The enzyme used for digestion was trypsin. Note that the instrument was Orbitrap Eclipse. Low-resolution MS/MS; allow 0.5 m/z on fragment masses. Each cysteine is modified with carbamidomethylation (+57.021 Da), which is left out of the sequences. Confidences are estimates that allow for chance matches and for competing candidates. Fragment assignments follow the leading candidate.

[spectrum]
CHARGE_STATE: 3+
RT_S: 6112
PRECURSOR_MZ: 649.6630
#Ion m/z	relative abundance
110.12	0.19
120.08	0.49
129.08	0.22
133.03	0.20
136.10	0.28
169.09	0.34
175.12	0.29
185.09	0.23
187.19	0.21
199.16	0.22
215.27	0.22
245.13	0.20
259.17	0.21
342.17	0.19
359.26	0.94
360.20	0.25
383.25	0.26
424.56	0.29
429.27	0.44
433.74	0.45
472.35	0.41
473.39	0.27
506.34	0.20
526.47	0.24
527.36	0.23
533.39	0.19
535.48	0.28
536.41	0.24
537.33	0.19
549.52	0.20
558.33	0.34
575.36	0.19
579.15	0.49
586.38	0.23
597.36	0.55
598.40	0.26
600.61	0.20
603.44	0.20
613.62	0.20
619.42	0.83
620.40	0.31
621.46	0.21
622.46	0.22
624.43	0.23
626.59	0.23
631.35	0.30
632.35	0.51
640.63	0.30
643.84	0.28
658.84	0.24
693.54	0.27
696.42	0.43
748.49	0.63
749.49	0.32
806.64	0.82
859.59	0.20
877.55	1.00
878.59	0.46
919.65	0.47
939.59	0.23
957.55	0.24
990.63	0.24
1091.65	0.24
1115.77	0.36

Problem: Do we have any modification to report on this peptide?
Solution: Yes, specifically oxidation on M1.

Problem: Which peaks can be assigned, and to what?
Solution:
175.12  y1 +R
359.26  y3 +PS
472.35  y4 +L
619.42  y5 +F
748.49  y6 +E
877.55  y7 +E
990.63  y8 +L
1091.65  y9 +T
626.59  y10++ +C
245.13  b2 +M[Oxidation]P
429.27  b4 +AL
597.36  b6 +PA
696.42  b7 +V
957.55  b9 +CT
600.61  b11++ +LE
643.84  p-H2O+++
120.08  Imm-F
360.20  y3 isotope
598.40  b6 isotope
620.40  y5 isotope
749.49  y6 isotope
878.59  y7 isotope

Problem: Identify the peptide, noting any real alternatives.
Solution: M[Oxidation]PALPAVCTLEEFLPSR
Certainty: confident, 99%
Not ruled out: none

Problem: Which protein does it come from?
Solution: MutS domain protein (MSH1, S8FZK4), residues 1074 to 1090.

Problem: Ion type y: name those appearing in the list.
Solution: y1, y3, y4, y5, y6, y7, y8, y9 and y10.